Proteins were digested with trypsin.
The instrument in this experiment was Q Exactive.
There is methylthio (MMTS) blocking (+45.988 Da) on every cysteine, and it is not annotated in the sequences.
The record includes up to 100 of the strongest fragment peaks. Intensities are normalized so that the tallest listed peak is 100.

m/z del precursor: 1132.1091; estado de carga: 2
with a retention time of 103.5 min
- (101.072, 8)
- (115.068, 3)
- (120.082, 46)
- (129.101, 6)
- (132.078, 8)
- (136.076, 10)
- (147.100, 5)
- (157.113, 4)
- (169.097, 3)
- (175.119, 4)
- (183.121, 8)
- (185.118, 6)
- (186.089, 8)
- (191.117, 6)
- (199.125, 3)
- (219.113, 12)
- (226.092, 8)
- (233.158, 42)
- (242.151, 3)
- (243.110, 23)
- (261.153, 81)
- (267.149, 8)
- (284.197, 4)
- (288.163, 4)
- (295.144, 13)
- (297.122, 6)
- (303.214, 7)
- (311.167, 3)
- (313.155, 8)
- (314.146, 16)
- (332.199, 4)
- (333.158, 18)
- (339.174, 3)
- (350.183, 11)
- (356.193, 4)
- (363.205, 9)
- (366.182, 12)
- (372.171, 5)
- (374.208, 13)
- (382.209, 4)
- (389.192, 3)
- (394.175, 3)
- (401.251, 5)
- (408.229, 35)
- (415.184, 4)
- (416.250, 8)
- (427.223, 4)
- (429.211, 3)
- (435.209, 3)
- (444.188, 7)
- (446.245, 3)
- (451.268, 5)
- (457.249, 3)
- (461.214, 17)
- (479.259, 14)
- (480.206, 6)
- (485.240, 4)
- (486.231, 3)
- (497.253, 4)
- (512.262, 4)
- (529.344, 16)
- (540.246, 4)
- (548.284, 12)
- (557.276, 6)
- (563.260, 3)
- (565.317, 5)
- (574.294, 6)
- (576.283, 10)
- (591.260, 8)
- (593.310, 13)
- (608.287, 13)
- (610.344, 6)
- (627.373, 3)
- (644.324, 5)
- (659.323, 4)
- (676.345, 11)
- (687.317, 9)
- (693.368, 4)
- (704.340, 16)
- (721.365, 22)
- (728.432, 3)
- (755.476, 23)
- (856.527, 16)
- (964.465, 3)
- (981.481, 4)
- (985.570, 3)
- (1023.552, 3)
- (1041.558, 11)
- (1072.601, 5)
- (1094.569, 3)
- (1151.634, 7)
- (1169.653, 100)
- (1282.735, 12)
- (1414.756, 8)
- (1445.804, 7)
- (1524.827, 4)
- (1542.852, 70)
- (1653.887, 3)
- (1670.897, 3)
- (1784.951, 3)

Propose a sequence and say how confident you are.
IFFANQPYLPSETPELLRK (confidence 99%)

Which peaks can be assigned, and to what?
1169.653 [y10]; 1542.852 [y13]; 120.082 [immonium F]; 408.229 [b3]; 243.110 [int(NQ)]; 755.476 [y6]; 721.365 [b6]; 333.158 [int(FAN)]; 461.214 [int(FANQ)]; 856.527 [y7]; 704.340 [b6-NH3]; 314.146 [int(ANQ)]; 479.259 [b4]; 593.310 [b5]; 374.208 [int(PYL)]; 295.144 [int(FF)]; 366.182 [int(FFA)]; 1282.735 [y11]; 219.113 [int(FA)]; 576.283 [b5-NH3]; 136.076 [immonium Y]; 186.089 [int(AN)]; 267.149 [int(FF-CO)]; 101.072 [immonium Q]; 1445.804 [y12]; 1151.634 [y10-H2O]; 303.214 [y2]; 129.101 [y1-H2O]; 191.117 [int(FA-CO)]; 565.317 [a5]; 1072.601 [y9]; 451.268 [a4]; 415.184 [int(PSET)]; 981.481 [b8]; 693.368 [a6]; 1524.827 [y13-H2O]; 1653.887 [y14-NH3]; 964.465 [b8-NH3]; 985.570 [y8]; 1670.897 [y14]; 1784.951 [y15]; 1094.569 [b9]

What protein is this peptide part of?
Probable linoleate 9S-lipoxygenase 4 (LOX1.4, Q43190), residues 156 to 174; number of other genes with the same peptide: 8.

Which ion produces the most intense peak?
The identity of the m/z 1169.653 peak is y10: the last 10 residues (PSETPELLRK), charge 1+.

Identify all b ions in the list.
b3, b4, b5, b6, b8 and b9.

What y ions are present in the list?
y2, y6, y7, y8, y9, y10, y11, y12, y13, y14 and y15.